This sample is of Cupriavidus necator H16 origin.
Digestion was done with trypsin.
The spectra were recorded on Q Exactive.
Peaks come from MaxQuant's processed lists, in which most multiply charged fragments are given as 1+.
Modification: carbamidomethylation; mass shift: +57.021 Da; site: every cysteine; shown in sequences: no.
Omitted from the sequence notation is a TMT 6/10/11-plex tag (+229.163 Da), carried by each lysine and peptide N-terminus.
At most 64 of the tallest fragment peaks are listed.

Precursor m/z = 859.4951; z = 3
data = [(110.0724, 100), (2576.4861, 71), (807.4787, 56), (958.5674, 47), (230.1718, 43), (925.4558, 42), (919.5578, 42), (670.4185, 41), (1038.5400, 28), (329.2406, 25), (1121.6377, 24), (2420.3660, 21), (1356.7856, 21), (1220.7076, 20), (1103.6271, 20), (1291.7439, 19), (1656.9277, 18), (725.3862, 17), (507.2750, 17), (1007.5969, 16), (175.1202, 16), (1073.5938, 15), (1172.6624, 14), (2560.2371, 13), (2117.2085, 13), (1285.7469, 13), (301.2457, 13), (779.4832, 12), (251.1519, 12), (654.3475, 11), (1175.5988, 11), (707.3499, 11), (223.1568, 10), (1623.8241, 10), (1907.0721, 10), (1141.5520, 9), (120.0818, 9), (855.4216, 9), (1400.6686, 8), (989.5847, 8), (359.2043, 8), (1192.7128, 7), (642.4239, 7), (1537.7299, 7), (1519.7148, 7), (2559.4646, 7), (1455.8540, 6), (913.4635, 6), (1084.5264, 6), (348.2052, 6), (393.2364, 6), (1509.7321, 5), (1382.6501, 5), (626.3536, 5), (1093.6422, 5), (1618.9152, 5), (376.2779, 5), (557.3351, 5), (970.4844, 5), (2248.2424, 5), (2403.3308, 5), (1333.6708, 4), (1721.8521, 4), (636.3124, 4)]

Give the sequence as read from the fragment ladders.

Charge 3+ and m/z 859.4951 put the neutral mass of the precursor at 2575.463 Da.

y series, reading in from the C-terminus, initial value water plus a proton (19.018):
y1 175.1202: +156.1024 = R
y3 359.2043: +184.0841 = a gap that could be P + S
y(n) 958.5674: +599.3631 = an unresolved gap
y(n) 1073.5938: +115.0264 = D
y(n) 1172.6624: +99.0686 = V
y(n) 1285.7469: +113.0845 = L/I
y(n) 1356.7856: +71.0387 = A
y(n) 1455.8540: +99.0684 = V
y(n) 1656.9277: +201.0737 = a gap that could be N + S
y(n) 1907.0721: +250.1444 = a gap that could be H + L/I
y(n) 2117.2085: +210.1364 = a gap that could be L/I + P
y(n) 2248.2424: +131.0339 = M
From the end of the y ladder to the whole peptide (MH+): 328.23 = V with the terminal +229.16

Reading from the N-terminal end, the b series starts at a proton (1.007):
b1 329.2406: +328.2333 = V with the terminal +229.16
b3 557.3351: +228.0945 = a gap that could be D + L/I, or E + V, or M + P, or N + N
b4 670.4185: +113.0834 = L/I
b5 807.4787: +137.0602 = H
b7 1007.5969: +200.1182 = a gap that could be L/I + S, or T + V
b8 1121.6377: +114.0408 = N
b9 1220.7076: +99.0699 = V
b10 1291.7439: +71.0363 = A
b(n) 1618.9152: +327.1713 = an unresolved gap

Across the two ladders, b 557.3351 to the complement of y 2117.2085: 97.07 = P
Across the two ladders, b 807.4787 to the complement of y 1656.9277: 113.07 = L/I
Across the two ladders, b 1007.5969 to the complement of y 1656.9277: 87.05 = S

Sequence with mass gaps: VMPLHLSNVALVD<gap 599.3631><gap 184.0841>R. L = Leu or Ile.

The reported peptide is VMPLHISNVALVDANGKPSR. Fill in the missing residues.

599.3631 Da is ANGK[TMT6plex], whose residues add up to 599.359.
184.0841 Da is PS, whose residues add up to 184.085.
Its calculated mass is 2575.467 Da, and the precursor gives 2575.463.

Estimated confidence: secure, 99%
Marked peaks:
175.1202  y1 +R
359.2043  y3 +PS
958.5674  y7
1073.5938  y8 +D
1172.6624  y9 +V
1285.7469  y10 +L
1356.7856  y11 +A
1455.8540  y12 +V
1656.9277  y14 +SN
1907.0721  y16 +HI
2117.2085  y18 +PL
2248.2424  y19 +M
329.2406  b1 +V
557.3351  b3 +MP
670.4185  b4 +L
807.4787  b5 +H
1007.5969  b7 +IS
1121.6377  b8 +N
1220.7076  b9 +V
1291.7439  b10 +A
1618.9152  b13 +LVD
989.5847  b7-H2O
1103.6271  b8-H2O
301.2457  a1
642.4239  a4
779.4832  a5
1093.6422  a8
1192.7128  a9
2576.4861  precursor
223.1568  int LH-CO
251.1519  int LH
348.2052  int PLH
110.0724  imm. H
230.1718  intact tag